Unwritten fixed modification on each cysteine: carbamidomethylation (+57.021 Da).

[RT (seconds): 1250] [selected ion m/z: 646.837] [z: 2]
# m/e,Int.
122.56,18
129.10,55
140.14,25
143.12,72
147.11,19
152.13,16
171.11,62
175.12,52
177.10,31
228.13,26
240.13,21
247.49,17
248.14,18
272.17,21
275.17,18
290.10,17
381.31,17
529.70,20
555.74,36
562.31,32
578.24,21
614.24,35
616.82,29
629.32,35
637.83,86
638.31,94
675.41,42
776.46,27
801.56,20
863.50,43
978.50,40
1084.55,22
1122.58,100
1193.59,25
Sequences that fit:
- VAGSDSTISSLQK (99%)
Chemical formula: C53H93N15O22; Monoisotopic mass: 1291.6620 Da; Intensity explained: 61%; Bond coverage: 10 of 12
Peak labels:
- y1-H2O, 129.10
- a2, 143.12
- y1, 147.11
- b2, 171.11
- b3, 228.13
- y2, 275.17
- y5, 562.31
- p-H2O^2, 637.83
- p-NH3^2, 638.31
- y6, 675.41
- y7, 776.46
- y8, 863.50
- y9, 978.50
- y11, 1122.58
- y12, 1193.59

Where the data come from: Proteolysis: trypsin. MS/MS on LTQ Orbitrap Elite, fragmentation by HCD.